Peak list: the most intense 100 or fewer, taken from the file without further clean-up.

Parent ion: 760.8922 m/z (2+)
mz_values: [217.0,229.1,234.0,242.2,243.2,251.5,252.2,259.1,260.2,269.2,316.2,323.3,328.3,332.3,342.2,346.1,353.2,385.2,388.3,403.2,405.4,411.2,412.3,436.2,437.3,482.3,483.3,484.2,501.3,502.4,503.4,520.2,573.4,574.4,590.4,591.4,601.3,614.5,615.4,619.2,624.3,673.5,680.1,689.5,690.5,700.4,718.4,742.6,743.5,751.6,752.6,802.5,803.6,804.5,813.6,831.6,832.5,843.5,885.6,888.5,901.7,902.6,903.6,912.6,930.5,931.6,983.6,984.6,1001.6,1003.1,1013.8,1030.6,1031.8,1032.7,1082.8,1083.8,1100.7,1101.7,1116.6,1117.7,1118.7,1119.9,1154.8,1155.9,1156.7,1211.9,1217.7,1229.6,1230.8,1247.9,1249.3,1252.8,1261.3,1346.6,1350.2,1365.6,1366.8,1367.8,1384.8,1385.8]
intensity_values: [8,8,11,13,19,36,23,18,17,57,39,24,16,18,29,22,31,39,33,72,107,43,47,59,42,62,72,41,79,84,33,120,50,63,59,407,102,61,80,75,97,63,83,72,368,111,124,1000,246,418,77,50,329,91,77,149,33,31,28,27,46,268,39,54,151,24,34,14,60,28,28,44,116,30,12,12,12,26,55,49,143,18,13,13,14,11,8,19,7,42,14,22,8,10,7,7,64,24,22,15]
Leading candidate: SGEESEVLVADK[Label:13C(6)15N(2)]NK[Label:13C(6)15N(2)]
Conf.: 99%
Modifications: a heavy SILAC label on K12 and a heavy SILAC label on K14
Monoisotopic mass: 1519.7701 Da
Observed mass: 1519.770 Da
Residues the ladder does not order: S1-E3
Identified fragments:
parent-H2O++	751.6
y5+	591.4
y6+	690.5
y7+	803.6
y8+	902.6
b9+	930.5
b8+	831.6
y10+	1118.7
b7+	718.4
y4+	520.2
y9+	1031.8
b7-H2O+	700.4
y3+	405.4
b6-H2O+	601.3
y11++	624.3
y7+ isotope	804.5
y4-H2O+	502.4
y12-H2O++	680.1
b8-H2O+	813.6
b6+	619.2
b4+	403.2
b13+	1366.8
y6-NH3+	673.5
y5-NH3+	574.4
b10+	1001.6
y2+	269.2
b11+	1116.6
b9-H2O+	912.6
y5-H2O+	573.4
b11+ isotope	1117.7
y11+	1247.9
y8+ isotope	903.6
b4-H2O+	385.2
b10-H2O+	983.6
b8+ isotope	832.5
y3-NH3+	388.3
y4-H2O+ isotope	503.4
y9+ isotope	1032.7
y8-NH3+	885.6
y10-NH3+	1101.7
b13+ isotope	1367.8
b9+ isotope	931.6
y2-NH3+	252.2
b12+	1252.8
b10-H2O+ isotope	984.6

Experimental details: The sample was taken from Staphylococcus aureus subsp. aureus str. Newman. Recorded for this sample: strain: Newman; material: cells; medium: chemically defined medium without methionine; treatment: methionine addition after methionine deprivation; dose: 10 mM methionine. The peptides come from proteins digested with trypsin. Fragments were measured at unit resolution, so match them within 0.5 m/z.